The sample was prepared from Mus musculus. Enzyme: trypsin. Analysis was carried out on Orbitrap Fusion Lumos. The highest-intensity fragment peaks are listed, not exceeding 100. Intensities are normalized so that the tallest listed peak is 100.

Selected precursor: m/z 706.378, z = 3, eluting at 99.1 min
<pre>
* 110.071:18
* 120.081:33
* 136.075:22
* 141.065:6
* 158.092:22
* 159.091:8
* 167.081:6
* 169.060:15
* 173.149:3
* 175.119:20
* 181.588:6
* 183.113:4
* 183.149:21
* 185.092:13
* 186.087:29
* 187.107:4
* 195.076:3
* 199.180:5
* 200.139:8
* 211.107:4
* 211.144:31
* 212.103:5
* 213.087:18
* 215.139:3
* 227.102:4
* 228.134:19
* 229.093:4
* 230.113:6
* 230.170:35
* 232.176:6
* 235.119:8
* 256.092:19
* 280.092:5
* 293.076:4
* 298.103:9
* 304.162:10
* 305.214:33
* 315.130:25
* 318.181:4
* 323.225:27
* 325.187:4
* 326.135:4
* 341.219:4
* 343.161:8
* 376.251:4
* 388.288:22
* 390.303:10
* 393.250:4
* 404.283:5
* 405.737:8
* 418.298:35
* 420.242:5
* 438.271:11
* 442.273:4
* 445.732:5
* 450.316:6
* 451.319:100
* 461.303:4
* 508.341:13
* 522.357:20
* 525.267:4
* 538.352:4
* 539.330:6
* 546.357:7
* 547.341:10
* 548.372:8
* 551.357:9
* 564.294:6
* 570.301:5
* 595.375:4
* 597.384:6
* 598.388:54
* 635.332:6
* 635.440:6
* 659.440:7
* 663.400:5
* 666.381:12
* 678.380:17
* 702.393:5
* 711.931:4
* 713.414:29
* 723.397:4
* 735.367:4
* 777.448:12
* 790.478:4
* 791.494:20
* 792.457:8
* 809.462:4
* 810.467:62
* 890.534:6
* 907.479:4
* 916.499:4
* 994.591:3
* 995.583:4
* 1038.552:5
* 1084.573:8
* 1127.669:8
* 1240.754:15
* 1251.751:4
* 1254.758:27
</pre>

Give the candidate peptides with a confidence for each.
NAEPLINLDVNNPDFK[TMTpro] - very high

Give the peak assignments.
[(120.081, "Imm-F"), (158.092, "a2"), (169.060, "b2-NH3"), (186.087, "b2"), (298.103, "b3-NH3"), (305.214, "intact tag"), (315.130, "b3"), (341.219, "internal-LIN"), (343.161, "internal-NLD"), (405.737, "y4++"), (438.271, "internal-PLIN"), (451.319, "y1"), (525.267, "b5"), (551.357, "internal-PLINL"), (598.388, "y2"), (666.381, "internal-PLINLD"), (713.414, "y3"), (735.367, "b7-NH3"), (792.457, "y4-H2O"), (810.467, "y4"), (907.479, "y5-NH3"), (1038.552, "y6")]